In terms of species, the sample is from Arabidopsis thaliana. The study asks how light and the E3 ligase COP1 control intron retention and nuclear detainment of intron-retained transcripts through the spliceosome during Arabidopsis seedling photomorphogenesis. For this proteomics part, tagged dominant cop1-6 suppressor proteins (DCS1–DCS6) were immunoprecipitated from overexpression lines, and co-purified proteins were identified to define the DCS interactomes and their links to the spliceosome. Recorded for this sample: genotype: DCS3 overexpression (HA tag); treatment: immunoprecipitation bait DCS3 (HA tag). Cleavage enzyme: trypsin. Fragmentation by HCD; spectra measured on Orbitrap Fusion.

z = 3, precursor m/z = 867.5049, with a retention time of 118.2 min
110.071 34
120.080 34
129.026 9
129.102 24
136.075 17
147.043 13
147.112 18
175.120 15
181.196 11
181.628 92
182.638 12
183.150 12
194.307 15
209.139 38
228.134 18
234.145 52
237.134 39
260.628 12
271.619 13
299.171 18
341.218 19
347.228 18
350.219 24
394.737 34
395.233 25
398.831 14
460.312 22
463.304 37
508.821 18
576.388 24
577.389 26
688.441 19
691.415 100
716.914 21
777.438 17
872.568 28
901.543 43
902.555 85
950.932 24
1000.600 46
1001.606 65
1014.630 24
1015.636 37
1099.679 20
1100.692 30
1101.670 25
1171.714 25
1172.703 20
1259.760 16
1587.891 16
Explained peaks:
- 110.071: imm. H
- 129.102: y1-H2O
- 147.112: y1
- 209.139: a2
- 228.134: internal IN
- 234.145: y2
- 237.134: b2
- 299.171: internal AIN
- 341.218: internal INL
- 347.228: y3
- 350.219: b3
- 394.737: b7^2+
- 460.312: y4
- 463.304: b4
- 576.388: b5
- 691.415: b6
- 901.543: b8
- 1000.600: y9
- 1014.630: b9
- 1099.679: y10
- 1172.703: b11
Putative peptide: HVLLLDPILGTGNSAVEAINLLISK
Estimated probability: 99%
PTMs: none; Theoretical neutral mass: 2599.4949 Da; Explained intensity: 47%; Bonds covered: 15 of 24; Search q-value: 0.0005; Source protein: Uridine kinase-like protein 4 (UKL4, O65583); Species: Arabidopsis thaliana; Neutral mass: 2599.493 Da; Stretches of unproven order: H1-V2, G10-T11, G12-A15, E17-L21